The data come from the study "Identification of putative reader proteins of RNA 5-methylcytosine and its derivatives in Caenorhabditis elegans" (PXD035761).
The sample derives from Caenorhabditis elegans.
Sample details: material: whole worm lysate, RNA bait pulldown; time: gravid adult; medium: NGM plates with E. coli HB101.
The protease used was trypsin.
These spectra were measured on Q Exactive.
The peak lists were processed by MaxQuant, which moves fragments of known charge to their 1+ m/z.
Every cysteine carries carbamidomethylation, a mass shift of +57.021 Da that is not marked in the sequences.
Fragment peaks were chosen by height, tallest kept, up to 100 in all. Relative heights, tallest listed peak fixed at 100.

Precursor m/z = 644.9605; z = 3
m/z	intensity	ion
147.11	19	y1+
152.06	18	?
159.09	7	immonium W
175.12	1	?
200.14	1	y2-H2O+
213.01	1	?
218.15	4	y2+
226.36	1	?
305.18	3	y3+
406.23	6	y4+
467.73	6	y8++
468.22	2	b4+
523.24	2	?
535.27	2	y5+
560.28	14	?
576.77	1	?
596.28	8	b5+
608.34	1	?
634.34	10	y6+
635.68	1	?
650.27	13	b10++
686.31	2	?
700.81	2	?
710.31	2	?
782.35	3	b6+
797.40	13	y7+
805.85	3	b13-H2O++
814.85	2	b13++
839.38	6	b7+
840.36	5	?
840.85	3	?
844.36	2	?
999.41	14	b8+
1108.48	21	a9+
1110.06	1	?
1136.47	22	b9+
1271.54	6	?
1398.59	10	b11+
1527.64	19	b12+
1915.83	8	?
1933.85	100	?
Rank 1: (-17.03)-QRAEQWGCHYVETSAK
Chance of being right: 0.99
Alternative assignments: nothing close
Formula: C83H121N25O27S
Precursor mass error: +0.6 ppm
Bond coverage: 12 of 15
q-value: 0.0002
From protein: small monomeric GTPase (ral-1, H2L0Q6)
Location: 189-204
Organism: Caenorhabditis elegans
Neutral mass: 1931.860 Da
Order not shown by the fragments: Q1-E4